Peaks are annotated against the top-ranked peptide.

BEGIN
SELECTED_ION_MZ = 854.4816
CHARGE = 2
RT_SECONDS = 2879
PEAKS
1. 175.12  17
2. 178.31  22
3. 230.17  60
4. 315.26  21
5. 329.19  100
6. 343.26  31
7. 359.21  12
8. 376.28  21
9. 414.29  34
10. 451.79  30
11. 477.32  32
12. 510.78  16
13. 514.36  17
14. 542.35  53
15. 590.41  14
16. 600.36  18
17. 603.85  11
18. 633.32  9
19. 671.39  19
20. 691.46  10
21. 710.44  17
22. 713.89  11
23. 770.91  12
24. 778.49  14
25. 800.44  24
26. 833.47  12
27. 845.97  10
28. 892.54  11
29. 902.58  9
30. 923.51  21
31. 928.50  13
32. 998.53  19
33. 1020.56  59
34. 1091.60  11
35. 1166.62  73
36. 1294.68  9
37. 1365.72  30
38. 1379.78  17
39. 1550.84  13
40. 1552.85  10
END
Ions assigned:
y3: 329.19
y12: 1166.62
tag ion: 230.17
b3: 542.35
b2: 414.29
b1: 343.26
y14: 1365.72
a1: 315.26
y10: 998.53
b5: 710.44
b12: 1379.78
y1: 175.12
a3: 514.36
precursor-NH3++: 845.97
y13: 1294.68
Possible sequences:
1) [+229.1629]-IAQPAPVTAVSDGPR (0.80)
Neutral mass: 1706.949 Da

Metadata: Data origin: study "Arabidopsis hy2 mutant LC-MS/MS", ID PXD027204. Sample species: Arabidopsis thaliana. Sample conditions: strain: Col-4; material: seedlings; genotype: wild type; medium: half-strength Murashige and Skoog, 1% sucrose, agar; fraction: 5. Protein cleavage by trypsin. Measured on Orbitrap Fusion Lumos (HCD).